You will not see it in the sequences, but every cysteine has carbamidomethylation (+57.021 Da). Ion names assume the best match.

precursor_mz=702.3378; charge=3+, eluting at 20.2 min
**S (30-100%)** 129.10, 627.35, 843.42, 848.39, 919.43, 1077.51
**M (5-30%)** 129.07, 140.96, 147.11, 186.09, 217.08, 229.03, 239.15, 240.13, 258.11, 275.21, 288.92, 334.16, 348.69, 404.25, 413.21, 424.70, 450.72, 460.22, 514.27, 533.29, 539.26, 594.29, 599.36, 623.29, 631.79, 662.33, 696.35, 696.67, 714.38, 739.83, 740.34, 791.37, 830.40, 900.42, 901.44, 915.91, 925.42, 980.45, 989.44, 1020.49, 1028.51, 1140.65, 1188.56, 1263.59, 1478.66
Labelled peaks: 147.11 = y1+, 275.21 = y2+, 404.25 = y3+, 533.29 = y4+, 662.33 = y5+, 791.37 = y6+, 848.39 = y7+, 424.70 = y7++, 919.43 = y8+, 460.22 = y8++, 1020.49 = y9+, 1077.51 = y10+, 539.26 = y10++, 631.79 = y12++, 1478.66 = y14+, 739.83 = y14++, 514.27 = b5+, 627.35 = b6+, 714.38 = b7+, 843.42 = b8+, 450.72 = b9++, 1028.51 = b10+, 915.91 = b18++, 129.10 = y1-H2O+, 830.40 = y7-H2O+, 1188.56 = y11-NH3+, 594.29 = y11-H2O++, 623.29 = y12-NH3++, 980.45 = y19-NH3++, 239.15 = b2-H2O+, 240.13 = b2-NH3+, 348.69 = b7-H2O++, 413.21 = b8-H2O++, 696.35 = prec-H2O+++, 696.67 = prec-NH3+++, 129.07 = internal AG, 186.09 = internal GQ, 217.08 = internal SE, 258.11 = internal QE
Match: KQEAGISEGQGTAGEEEEKK
Reliability: confident, 99%
Modifications: none
Elemental formula: C85H141N25O37
Theoretical neutral mass: 2103.9920 Da
Precursor error: -0.2 ppm
Source protein: Density-regulated protein (DENR, O43583)
Location: 75-94
Measured neutral mass: 2103.992 Da

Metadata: Species sampled: Homo sapiens. Conditions of this sample: material: frontal cortex; clinical group: Alzheimer's disease. Proteins were digested with Lys-N. Run on Orbitrap Eclipse, fragmented with HCD.